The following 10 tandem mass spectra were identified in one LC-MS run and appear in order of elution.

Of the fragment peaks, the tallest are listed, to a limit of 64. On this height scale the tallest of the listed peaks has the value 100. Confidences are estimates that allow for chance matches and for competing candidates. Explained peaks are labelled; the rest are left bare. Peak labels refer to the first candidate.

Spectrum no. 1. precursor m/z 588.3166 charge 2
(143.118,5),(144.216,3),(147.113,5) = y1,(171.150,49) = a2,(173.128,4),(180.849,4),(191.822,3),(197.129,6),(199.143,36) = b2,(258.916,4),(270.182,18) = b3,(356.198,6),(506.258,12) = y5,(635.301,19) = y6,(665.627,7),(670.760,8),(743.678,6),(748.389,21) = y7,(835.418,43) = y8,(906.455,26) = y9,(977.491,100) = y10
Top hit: VVAASIESSGQK
Confidence: 99%

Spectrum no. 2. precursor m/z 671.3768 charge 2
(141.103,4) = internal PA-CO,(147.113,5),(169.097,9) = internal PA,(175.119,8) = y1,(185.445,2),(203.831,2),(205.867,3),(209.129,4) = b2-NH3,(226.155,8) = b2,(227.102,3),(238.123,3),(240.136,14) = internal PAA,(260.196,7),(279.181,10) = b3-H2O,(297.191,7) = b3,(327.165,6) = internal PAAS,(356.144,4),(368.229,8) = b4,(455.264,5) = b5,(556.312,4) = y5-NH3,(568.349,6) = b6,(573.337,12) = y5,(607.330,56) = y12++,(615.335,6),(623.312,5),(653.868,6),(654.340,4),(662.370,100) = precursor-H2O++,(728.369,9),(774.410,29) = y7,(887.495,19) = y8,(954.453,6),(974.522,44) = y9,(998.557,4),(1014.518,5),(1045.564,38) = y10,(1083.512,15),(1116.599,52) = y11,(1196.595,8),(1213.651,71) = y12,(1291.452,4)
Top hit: KPAASINSPLSTR
Confidence: 99%

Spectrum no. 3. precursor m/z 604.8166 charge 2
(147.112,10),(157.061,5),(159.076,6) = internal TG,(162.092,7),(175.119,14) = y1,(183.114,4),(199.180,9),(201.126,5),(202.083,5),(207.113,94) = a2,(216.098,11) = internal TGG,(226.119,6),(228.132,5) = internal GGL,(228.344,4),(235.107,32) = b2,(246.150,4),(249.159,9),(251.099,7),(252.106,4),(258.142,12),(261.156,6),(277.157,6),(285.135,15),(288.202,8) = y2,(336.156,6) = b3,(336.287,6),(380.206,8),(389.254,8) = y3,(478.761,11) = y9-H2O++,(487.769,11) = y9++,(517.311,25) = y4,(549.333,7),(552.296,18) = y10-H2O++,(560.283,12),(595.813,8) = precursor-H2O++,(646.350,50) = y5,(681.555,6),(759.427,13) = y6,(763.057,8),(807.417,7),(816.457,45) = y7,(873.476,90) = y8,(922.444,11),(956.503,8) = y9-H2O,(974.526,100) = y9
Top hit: SFTGGLEQTIR
Confidence: 99%

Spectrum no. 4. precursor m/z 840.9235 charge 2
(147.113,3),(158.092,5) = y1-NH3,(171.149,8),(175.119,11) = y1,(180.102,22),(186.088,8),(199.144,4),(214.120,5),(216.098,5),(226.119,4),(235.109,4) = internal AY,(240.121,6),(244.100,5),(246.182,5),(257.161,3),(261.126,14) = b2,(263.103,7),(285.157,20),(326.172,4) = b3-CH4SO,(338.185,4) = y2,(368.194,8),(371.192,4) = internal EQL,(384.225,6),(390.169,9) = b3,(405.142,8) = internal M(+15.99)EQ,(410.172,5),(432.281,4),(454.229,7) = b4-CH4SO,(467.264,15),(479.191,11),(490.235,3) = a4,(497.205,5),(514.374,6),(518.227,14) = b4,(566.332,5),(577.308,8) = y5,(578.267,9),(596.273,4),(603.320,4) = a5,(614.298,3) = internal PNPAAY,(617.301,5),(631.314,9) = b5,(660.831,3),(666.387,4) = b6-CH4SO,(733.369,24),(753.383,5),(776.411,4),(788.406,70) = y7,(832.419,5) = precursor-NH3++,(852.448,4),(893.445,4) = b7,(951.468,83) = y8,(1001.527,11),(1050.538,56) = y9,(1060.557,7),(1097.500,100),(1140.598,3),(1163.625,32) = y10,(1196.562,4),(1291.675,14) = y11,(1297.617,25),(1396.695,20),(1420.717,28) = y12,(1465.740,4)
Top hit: LM(+15.99)EQLVYPNPAAYR
Confidence: 99%

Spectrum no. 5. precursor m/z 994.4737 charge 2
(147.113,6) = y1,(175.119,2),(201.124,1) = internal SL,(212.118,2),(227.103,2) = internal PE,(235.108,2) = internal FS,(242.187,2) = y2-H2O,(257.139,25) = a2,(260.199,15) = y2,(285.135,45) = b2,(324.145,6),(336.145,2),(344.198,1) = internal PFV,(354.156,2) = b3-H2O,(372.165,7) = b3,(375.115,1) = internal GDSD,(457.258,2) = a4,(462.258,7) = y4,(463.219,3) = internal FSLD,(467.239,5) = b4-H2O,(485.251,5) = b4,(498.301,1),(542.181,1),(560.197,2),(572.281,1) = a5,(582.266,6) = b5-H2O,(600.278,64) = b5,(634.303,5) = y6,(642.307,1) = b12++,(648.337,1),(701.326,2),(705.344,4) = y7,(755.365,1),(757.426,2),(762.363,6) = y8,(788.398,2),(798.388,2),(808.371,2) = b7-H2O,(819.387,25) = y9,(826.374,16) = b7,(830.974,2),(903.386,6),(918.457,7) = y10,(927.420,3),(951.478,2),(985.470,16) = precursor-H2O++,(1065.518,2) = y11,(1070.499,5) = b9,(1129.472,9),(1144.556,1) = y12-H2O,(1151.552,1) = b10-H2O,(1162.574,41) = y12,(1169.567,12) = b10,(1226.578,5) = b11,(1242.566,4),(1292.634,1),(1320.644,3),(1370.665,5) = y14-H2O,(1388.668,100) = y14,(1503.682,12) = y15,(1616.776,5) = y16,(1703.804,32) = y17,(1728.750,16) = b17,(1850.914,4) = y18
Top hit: HFSLDPEPFVGGAGDSDIK
Confidence: 99%

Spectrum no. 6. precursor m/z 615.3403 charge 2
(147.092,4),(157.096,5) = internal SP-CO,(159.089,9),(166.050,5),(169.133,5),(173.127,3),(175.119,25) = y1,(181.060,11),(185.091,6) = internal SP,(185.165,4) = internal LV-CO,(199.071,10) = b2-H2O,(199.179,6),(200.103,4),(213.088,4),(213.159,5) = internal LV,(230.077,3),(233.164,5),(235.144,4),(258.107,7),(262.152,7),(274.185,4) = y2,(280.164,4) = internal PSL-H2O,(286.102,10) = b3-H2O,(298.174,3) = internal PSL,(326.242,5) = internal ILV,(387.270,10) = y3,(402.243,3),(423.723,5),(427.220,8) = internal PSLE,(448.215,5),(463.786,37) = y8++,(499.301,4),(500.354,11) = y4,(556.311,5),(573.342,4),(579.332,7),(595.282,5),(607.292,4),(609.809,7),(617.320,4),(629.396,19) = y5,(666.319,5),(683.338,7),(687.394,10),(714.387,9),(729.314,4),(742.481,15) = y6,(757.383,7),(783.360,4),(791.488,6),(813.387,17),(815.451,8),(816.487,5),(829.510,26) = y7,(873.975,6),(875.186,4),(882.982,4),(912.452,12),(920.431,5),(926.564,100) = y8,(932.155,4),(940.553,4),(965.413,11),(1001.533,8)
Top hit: (+42.01)-SSSPSLEILVR
Confidence: 99%
Likely interfering peptide: SGGGIHEFSDSQFGHVFAFGESR [z=4] - 262.152 y2, 448.215 y4, 595.282 y5, 666.319 y6, 813.387 y7, 912.452 y8

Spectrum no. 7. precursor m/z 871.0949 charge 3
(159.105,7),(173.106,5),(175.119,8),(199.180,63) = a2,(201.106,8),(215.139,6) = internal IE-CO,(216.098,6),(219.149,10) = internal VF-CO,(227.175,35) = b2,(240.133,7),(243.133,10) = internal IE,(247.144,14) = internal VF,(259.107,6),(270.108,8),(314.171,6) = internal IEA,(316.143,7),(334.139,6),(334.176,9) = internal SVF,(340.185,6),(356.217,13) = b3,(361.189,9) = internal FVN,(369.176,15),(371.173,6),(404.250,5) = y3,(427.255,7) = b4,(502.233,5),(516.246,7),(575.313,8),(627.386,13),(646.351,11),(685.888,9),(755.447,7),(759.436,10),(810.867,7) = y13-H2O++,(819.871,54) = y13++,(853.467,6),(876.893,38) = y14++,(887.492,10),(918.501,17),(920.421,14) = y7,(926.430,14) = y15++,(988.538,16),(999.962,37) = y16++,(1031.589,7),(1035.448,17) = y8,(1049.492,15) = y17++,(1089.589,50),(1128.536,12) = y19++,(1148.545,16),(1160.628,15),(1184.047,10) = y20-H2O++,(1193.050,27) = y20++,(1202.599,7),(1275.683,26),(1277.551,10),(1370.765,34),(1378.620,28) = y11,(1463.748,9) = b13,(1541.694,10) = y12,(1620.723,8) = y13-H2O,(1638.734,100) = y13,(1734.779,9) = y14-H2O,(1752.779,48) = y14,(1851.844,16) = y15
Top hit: IIEASVFVNPYTELDEEEEKEK
Confidence: 99%

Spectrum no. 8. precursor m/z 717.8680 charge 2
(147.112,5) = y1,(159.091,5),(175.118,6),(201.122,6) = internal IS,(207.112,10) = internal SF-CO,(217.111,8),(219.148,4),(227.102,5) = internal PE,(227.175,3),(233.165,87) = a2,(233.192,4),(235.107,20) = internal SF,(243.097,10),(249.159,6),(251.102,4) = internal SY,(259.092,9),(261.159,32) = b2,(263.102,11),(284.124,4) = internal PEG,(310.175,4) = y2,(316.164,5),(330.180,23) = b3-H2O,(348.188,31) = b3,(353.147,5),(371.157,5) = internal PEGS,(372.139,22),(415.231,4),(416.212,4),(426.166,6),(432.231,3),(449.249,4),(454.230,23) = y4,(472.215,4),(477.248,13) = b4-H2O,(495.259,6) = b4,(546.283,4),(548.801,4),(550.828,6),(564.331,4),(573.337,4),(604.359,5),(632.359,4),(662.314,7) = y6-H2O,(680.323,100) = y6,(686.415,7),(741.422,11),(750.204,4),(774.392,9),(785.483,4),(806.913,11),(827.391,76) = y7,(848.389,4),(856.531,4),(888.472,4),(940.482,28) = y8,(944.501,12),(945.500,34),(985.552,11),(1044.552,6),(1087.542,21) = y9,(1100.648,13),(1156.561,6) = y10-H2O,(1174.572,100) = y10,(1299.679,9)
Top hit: FISFLFPEGSYK
Confidence: 99%

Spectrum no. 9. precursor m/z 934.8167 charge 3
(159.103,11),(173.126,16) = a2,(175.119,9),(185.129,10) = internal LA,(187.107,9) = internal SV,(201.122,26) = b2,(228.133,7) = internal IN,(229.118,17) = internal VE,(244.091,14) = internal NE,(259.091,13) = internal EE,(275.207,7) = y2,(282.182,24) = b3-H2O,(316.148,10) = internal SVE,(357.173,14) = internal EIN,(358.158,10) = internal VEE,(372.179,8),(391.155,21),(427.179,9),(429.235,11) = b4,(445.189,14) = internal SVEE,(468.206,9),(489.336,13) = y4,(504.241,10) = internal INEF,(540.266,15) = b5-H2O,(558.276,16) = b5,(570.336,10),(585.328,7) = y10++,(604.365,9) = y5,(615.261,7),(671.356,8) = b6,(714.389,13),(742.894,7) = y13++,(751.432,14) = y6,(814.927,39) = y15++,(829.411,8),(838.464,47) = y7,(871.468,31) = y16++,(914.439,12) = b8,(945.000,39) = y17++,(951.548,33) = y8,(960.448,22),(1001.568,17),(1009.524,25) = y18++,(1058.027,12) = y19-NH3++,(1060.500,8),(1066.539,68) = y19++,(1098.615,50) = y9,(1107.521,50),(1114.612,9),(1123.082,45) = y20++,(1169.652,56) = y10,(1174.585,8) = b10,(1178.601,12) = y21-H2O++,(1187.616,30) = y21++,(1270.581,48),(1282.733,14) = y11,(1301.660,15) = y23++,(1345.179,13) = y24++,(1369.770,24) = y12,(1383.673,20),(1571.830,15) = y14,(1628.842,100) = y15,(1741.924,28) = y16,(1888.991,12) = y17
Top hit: LSVEEINEFIGSDSLAFLSFDTLKK
Confidence: 99%

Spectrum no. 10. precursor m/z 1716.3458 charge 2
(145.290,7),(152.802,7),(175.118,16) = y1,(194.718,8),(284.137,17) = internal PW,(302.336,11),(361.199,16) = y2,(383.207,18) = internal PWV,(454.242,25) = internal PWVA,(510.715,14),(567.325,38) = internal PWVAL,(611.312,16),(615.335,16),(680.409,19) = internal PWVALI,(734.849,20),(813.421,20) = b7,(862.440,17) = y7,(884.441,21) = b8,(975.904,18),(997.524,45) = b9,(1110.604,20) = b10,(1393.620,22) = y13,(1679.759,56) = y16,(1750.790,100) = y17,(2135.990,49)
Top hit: TTDIPWVALIGQSVSIASAQSGGSENSLETAWR
Confidence: 90%

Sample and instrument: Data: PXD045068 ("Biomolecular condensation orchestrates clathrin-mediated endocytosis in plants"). This one is from Arabidopsis thaliana. Sample details: strain: PSB-D; material: cell suspension culture. Digestion of the proteins employed trypsin. MS used: Q Exactive.